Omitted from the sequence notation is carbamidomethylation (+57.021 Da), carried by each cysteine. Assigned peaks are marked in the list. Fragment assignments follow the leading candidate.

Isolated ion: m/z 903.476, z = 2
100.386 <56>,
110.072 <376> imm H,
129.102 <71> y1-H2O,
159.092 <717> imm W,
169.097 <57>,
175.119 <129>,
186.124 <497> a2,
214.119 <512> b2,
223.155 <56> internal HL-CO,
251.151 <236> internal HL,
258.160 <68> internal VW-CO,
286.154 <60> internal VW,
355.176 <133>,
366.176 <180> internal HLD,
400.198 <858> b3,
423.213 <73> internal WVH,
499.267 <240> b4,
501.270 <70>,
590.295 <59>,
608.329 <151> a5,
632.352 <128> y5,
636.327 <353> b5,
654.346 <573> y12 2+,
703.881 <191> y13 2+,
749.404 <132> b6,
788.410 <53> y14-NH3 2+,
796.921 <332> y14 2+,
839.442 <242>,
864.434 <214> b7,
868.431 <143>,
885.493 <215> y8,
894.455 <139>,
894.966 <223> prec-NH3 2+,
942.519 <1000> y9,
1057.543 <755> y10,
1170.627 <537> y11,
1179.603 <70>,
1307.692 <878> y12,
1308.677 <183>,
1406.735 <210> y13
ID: NVWVHLDGPGVTRPMK (very high)
Molecular formula: C81H128N24O21S | Theoretical neutral mass: 1804.9407 Da | Intensity explained: 89% | Bond coverage: 8 of 15 | From protein: Coagulation factor XIII A chain (F13A1, P00488) | Position in protein: 663-678 | Measured neutral mass: 1804.937 Da | Order not fixed by the main ion series: N1-V2, P9-V11, T12-K16

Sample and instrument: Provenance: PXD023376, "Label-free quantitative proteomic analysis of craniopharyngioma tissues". Species sampled: Homo sapiens. Conditions of this sample: material: tumor tissue; clinical group: papillary craniopharyngioma. The protease here was trypsin. Precursors were fragmented using HCD; instrument: Q Exactive Plus.